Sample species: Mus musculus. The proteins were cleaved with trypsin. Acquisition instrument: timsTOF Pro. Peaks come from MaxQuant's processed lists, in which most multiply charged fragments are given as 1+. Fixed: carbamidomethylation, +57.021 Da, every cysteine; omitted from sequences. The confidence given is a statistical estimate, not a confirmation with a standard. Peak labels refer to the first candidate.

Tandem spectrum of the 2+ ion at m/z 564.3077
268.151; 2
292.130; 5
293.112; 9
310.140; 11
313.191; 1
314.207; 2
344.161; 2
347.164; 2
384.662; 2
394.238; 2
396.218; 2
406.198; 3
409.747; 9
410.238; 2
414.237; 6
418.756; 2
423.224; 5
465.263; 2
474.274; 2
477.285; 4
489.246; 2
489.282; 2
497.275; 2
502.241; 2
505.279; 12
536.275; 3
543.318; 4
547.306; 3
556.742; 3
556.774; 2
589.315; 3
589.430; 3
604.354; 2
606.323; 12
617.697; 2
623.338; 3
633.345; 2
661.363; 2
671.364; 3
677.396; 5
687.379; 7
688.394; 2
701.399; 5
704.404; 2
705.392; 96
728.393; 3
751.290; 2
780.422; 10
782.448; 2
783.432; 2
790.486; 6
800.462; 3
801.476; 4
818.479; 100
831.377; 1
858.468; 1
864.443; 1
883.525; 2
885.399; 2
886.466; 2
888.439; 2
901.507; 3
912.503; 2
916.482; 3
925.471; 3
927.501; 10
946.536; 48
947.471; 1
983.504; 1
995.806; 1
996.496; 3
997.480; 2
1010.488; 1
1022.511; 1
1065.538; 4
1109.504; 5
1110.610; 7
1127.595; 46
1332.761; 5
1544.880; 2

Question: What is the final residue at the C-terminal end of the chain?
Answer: The residue is tyrosine (Y).

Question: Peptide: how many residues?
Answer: Number of residues: 9.

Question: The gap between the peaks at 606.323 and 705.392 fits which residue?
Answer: The gap comes to 99.069. The residue that fits is valine (V), residue mass 99.068.

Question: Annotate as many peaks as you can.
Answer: 310.140 -> y2, 423.224 -> y3, 623.338 -> y5, 505.279 -> b4, 606.323 -> b5, 705.392 -> b6, 818.479 -> b7, 409.747 -> b7^2, 946.536 -> b8, 292.130 -> y2-18, 293.112 -> y2-17, 406.198 -> y3-17, 704.404 -> y6-18, 687.379 -> b6-18, 800.462 -> b7-18, 465.263 -> b8-17^2, 477.285 -> a4, 677.396 -> a6, 790.486 -> a7, 314.207 -> TVI internal, 414.237 -> NVTV internal

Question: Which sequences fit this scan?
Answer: KYNVTVIQY
Probability correct: 0.98

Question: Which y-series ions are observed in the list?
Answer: y2, y3 and y5.

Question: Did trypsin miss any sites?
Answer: Yes, 1; the enzyme did not cut after K1.

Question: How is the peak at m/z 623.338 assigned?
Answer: mz=623.338; ion=y5; description=the last 5 residues (TVIQY), charge 1+

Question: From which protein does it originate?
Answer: Long-chain fatty acid transport protein 2 (Slc27a2, O35488), residues 303 to 311.